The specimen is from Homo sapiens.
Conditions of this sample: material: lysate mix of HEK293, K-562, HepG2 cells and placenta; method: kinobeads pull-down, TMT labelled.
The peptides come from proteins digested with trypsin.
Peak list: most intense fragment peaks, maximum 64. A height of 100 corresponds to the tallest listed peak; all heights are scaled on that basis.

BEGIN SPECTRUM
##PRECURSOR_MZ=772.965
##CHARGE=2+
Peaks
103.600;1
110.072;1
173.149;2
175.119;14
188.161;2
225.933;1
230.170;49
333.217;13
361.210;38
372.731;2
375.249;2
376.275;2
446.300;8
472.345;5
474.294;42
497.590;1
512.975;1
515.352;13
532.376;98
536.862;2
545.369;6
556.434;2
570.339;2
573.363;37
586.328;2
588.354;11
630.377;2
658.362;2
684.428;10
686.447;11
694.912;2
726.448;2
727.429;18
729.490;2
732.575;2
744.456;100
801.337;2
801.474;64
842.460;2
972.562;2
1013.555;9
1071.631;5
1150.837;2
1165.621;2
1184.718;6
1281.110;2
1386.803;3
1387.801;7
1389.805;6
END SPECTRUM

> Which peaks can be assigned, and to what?
y1 +R: 175.119
y2 +K[TMT6plex]: 532.376
y4 +PD: 744.456
y4++: 372.731
y6 +ID: 972.562
y7 +V: 1071.631
y8 +L: 1184.718
b1 +[TMT6plex]-M: 361.210
b2 +L: 474.294
b3 +V: 573.363
b4 +I: 686.447
b5 +D: 801.474
b7 +PD: 1013.555
y2-NH3: 515.352
y3-NH3: 630.377
y4-H2O: 726.448
y4-NH3: 727.429
y5-NH3: 842.460
a1: 333.217
a2: 446.300
a3: 545.369
tag ion: 230.170

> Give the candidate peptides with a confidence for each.
1. [TMT6plex]-MLVIDPDK[TMT6plex]R | 99%

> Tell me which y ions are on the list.
y1, y2, y4, y6, y7 and y8.

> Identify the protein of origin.
Mitogen-activated protein kinase 9 (MAPK9, P45984), residues 301 to 309.

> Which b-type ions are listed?
b1, b2, b3, b4, b5 and b7.